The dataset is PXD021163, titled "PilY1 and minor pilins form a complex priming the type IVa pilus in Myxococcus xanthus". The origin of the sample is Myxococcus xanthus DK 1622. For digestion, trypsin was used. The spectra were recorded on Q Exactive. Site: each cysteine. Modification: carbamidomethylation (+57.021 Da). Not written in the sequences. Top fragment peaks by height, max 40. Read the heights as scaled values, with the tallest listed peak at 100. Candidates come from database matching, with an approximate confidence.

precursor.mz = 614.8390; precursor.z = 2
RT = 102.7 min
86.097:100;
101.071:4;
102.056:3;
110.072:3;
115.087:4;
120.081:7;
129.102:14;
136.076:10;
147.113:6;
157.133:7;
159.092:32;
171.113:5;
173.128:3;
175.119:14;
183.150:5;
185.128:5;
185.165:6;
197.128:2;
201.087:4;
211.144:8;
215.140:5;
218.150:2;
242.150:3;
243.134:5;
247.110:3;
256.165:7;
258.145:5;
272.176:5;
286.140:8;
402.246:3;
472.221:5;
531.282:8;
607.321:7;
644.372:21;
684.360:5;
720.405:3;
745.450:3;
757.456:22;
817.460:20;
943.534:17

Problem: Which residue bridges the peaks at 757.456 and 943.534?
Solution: The two peaks differ by 186.078; this matches tryptophan (W), residue mass 186.079.

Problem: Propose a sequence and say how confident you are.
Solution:
  DGLWLLENLR | 99%

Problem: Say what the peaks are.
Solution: immonium L/I 86.097, immonium W 159.092, y6 757.456, y5 644.372, y7 943.534, y1 175.119, b3 286.140, internal GL 171.113, b4 472.221, internal LE-CO 215.140, a3 258.145, internal LE 243.134, y3 402.246, immonium E 102.056
Likely also present: AALVAEELQVPLLTMSR [z=3] - b3 256.165, y5 607.321, b7 684.360, y6 720.405, y7 817.460